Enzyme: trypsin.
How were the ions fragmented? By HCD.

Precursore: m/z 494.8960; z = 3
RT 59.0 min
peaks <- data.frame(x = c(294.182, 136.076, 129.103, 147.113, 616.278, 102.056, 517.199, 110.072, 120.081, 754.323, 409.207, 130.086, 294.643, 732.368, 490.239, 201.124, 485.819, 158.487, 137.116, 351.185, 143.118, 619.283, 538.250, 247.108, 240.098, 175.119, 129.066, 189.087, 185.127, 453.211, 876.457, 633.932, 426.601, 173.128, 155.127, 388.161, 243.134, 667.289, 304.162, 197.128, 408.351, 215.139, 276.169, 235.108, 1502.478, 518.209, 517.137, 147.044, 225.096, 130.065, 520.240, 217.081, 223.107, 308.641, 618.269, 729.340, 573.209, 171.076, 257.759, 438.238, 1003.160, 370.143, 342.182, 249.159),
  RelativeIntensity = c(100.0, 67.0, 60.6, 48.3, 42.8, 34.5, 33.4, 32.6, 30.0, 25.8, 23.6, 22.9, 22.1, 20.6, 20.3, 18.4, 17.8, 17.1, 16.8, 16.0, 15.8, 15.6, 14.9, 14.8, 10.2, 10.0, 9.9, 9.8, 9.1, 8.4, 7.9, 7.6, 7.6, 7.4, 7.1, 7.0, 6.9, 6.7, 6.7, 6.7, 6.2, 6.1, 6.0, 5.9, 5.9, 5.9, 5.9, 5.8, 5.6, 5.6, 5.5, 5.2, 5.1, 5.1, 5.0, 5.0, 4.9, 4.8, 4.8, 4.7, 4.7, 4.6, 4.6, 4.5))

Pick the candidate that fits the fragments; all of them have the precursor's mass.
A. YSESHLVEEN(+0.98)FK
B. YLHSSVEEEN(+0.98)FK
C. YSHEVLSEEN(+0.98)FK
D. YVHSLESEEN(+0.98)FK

Choice C (YSHEVLSEEN(+0.98)FK). Matched b and y ions per candidate: 5 for A, 6 for B, 10 for C and 6 for D.

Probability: 0.99
What each peak is: 294.182: y(2); 136.076: imm. Y; 129.103: y(1)-H2O; 147.113: y(1); 616.278: b(5); 102.056: imm. E; 517.199: b(4); 110.072: imm. H; 120.081: imm. F; 754.323: y(6); 409.207: y(3); 130.086: y(1)-NH3; 201.124: int LS; 538.250: y(4); 189.087: int SE-CO; 453.211: int SHEV; 173.128: int LS-CO; 388.161: b(3); 667.289: y(5); 276.169: y(2)-H2O; 225.096: int SH; 520.240: y(4)-H2O; 217.081: int SE; 223.107: a(2); 308.641: b(5) 2+